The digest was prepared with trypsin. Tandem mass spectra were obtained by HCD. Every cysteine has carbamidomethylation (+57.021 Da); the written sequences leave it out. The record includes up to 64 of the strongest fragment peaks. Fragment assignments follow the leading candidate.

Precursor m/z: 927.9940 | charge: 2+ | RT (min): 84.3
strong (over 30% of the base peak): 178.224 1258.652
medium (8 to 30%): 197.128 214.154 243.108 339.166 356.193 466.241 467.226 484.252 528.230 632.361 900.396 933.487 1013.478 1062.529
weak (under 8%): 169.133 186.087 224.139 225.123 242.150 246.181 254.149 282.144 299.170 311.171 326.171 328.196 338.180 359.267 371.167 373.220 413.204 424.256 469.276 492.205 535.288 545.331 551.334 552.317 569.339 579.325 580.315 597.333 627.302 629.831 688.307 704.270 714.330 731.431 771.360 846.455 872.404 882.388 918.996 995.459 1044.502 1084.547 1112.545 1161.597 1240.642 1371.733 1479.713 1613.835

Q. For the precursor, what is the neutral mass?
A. From (m/z − 1.00728) × 2 we get 1853.973 Da.

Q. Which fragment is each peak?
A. 246.181 = y2 +VK, 359.267 = y3 +I, 545.331 = y5 +GE, 632.361 = y6 +S, 731.431 = y7 +V, 846.455 = y8 +D, 933.487 = y9 +S, 1062.529 = y10 +E, 1161.597 = y11 +V, 1258.652 = y12 +P, 629.831 = y12^2, 1371.733 = y13 +I, 1613.835 = y16 +GGQ, 242.150 = b2 +QL, 299.170 = b3 +G, 356.193 = b4 +G, 484.252 = b5 +Q, 597.333 = b6 +I, 1240.642 = y12-H2O, 224.139 = b2-H2O, 225.123 = b2-NH3, 282.144 = b3-NH3, 338.180 = b4-H2O, 339.166 = b4-NH3, 466.241 = b5-H2O, 467.226 = b5-NH3, 579.325 = b6-H2O, 580.315 = b6-NH3, 214.154 = a2, 328.196 = a4, 569.339 = a6, 918.996 = precursor-H2O^2, 169.133 = int. PV-CO, 186.087 = int. GQ, 197.128 = int. PV, 243.108 = int. GGQ, 326.171 = int. PVE, 413.204 = int. PVES, 528.230 = int. PVESD, 627.302 = int. PVESDV

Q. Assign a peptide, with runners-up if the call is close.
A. QLGGQIPVESDVSGEIVK (confidence 0.99)

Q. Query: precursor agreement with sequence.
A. The calculated m/z is 927.9940, so the error is 0.0 ppm.